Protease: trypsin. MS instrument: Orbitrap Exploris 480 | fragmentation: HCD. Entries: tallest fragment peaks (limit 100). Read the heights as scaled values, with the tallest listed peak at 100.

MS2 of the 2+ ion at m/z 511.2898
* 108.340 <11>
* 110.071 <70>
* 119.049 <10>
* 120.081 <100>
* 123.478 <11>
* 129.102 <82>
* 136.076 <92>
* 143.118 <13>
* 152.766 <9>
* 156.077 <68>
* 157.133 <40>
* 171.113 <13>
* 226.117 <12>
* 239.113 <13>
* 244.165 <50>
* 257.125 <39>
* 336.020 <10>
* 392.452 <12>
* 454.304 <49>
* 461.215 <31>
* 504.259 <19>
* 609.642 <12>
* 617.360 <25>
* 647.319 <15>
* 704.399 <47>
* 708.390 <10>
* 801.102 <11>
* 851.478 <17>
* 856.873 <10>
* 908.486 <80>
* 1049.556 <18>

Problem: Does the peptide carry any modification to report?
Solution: Modifications to report: none.

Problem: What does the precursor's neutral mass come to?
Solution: 1020.565 Da, the result of (m/z minus 1.00728) times 2.

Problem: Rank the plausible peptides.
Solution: LGFSYPLPK
How sure: confident, 99%

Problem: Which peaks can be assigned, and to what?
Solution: 244.17 (y2), 454.30 (y4), 617.36 (y5), 704.40 (y6), 851.48 (y7), 908.49 (y8), 171.11 (b2), 129.10 (y1-18), 647.32 (b6-18), 143.12 (a2), 120.08 (F immonium), 136.08 (Y immonium)